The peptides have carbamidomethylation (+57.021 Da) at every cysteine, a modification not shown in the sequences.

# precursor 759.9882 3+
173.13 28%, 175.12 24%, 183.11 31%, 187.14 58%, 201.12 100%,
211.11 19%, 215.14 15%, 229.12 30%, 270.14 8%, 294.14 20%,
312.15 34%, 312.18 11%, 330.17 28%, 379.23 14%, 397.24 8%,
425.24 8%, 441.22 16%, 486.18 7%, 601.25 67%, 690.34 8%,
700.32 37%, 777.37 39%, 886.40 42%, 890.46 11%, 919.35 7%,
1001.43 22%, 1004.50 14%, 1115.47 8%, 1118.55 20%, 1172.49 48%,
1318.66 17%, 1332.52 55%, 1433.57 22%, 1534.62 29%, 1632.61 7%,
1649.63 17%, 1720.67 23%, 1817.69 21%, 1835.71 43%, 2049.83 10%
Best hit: EVTIN(+0.98)ADTTCGNDWVCEHR
P(correct): 95%
Formula: C92H140N28O36S2
Calculated monoisotopic mass: 2276.9426 Da
Precursor mass error: +0.1 ppm
Cleavages seen: 17 of 18
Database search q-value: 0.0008
Observed mass: 2276.943 Da
Interpreted peaks:
173.13 28% none, 175.12 24% y1, 183.11 31% none, 187.14 58% int. TI-28, 201.12 100% a2,
211.11 19% b2-18, 215.14 15% int. TI, 229.12 30% b2, 270.14 8% none, 294.14 20% none,
312.15 34% b3-18, 312.18 11% y2, 330.17 28% b3, 379.23 14% none, 397.24 8% none,
425.24 8% b4-18, 441.22 16% y3, 486.18 7% none, 601.25 67% y4, 690.34 8% none,
700.32 37% y5, 777.37 39% none, 886.40 42% y6, 890.46 11% none, 919.35 7% none,
1001.43 22% y7, 1004.50 14% none, 1115.47 8% y8, 1118.55 20% none, 1172.49 48% y9,
1318.66 17% none, 1332.52 55% y10, 1433.57 22% y11, 1534.62 29% y12, 1632.61 7% y13-17,
1649.63 17% y13, 1720.67 23% y14, 1817.69 21% y15-18, 1835.71 43% y15, 2049.83 10% y17

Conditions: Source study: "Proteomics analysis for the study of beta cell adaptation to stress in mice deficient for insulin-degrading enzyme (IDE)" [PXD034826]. Sample origin: Mus musculus. The study asks how deficiency of insulin-degrading enzyme (IDE) affects protein homeostasis and the unfolded protein response in pancreatic beta cells. Islets from three IDE knockout and three wild-type non-obese diabetic (NOD) mice were compared by label-free proteomics, each sample injected three times. Sample details: strain: NOD; material: pancreatic islets. The proteins were cleaved with trypsin. The instrument in this experiment was timsTOF. Processing: isotope clusters collapsed and converted to charge 1; other peaks left as measured.